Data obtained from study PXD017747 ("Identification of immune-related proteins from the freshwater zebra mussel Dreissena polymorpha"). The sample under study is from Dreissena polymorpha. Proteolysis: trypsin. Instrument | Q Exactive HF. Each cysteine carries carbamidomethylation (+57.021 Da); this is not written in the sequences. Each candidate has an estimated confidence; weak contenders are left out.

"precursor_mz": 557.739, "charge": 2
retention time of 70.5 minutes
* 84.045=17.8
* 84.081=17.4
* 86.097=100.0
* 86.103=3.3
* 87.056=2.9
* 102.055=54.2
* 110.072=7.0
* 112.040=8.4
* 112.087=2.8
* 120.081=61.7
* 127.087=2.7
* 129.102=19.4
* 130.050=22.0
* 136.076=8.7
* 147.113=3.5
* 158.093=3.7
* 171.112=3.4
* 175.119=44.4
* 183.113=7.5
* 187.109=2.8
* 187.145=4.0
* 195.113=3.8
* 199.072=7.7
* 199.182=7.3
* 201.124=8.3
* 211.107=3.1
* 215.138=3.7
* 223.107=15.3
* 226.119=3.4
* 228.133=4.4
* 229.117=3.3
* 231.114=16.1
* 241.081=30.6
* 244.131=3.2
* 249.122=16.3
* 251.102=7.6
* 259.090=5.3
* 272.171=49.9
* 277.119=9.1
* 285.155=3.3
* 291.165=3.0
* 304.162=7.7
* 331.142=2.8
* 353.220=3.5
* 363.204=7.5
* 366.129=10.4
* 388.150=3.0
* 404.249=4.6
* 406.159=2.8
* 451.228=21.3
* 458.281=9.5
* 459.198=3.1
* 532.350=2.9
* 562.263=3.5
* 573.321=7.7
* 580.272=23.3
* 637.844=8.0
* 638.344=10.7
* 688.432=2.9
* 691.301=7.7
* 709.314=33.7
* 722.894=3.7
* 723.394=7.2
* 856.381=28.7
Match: [+42.0106]-SEFEEFER (99%)
Modifications: acetylation on the N-terminus | Monoisotopic mass: 1113.4615 Da | Explained intensity: 49% | Backbone bonds with an ion: 7 of 7 | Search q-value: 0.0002 | Source protein: Splicing factor U2AF subunit (DPMN_024274, A0A9D4RC58) | Taxon: Dreissena polymorpha
Fragment ions: [(175.119, "y1"), (304.162, "y2"), (451.228, "y3"), (580.272, "y4"), (709.314, "y5"), (856.381, "y6"), (130.050, "b1"), (259.090, "b2"), (406.159, "b3"), (158.093, "y1-NH3"), (562.263, "y4-H2O"), (691.301, "y5-H2O"), (241.081, "b2-H2O"), (388.150, "b3-H2O"), (102.055, "a1"), (249.122, "int. EF-CO"), (277.119, "int. EF"), (84.045, "E-H2O immonium"), (112.087, "R-NH3 immonium"), (120.081, "F immonium")]